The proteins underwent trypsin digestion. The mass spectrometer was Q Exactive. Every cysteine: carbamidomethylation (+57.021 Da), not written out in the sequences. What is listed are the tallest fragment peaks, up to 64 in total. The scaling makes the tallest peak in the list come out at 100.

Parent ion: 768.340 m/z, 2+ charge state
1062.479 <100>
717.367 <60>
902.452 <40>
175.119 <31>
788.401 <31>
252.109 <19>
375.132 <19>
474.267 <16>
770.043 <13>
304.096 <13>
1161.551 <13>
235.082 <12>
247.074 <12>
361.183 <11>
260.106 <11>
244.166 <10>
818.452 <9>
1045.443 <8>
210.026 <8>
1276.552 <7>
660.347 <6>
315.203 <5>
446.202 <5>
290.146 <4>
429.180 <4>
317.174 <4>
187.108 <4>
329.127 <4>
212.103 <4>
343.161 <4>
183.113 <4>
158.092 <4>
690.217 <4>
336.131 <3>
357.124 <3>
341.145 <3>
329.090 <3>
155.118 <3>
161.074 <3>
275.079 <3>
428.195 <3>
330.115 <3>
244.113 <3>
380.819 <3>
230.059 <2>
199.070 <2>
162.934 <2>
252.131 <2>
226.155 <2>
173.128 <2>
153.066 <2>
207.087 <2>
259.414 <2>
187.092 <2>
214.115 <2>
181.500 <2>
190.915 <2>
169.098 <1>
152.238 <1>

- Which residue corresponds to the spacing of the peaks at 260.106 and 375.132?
  Peak-to-peak difference 115.026; matches aspartate (D), residue mass 115.027.

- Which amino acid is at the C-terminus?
  R = arginine.

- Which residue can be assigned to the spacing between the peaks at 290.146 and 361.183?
  The interval measures 71.037 and matches alanine (A), residue mass 71.037.

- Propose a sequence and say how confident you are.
  AGMDVCNAGWLADR
Probability correct: 99%
Alternatives: none in contention

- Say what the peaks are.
  - 158.092: y1-17
- 175.119: y1
- 247.074: internal-MD
- 260.106: b3
- 275.079: internal-CN
- 290.146: y2
- 304.096: internal-GMD
- 357.124: b4-18
- 361.183: y3
- 375.132: b4
- 474.267: y4
- 660.347: y5
- 717.367: y6
- 788.401: y7
- 902.452: y8
- 1045.443: y9-17
- 1062.479: y9
- 1161.551: y10

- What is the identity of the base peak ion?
  It is y9 at m/z 1062.479: the last 9 residues (CNAGWLADR), charge 1+.

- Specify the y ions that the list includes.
  y1, y2, y3, y4, y5, y6, y7, y8, y9 and y10.

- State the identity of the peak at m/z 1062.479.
  m/z 1062.479, ion y9, the last 9 residues (CNAGWLADR), charge 1+.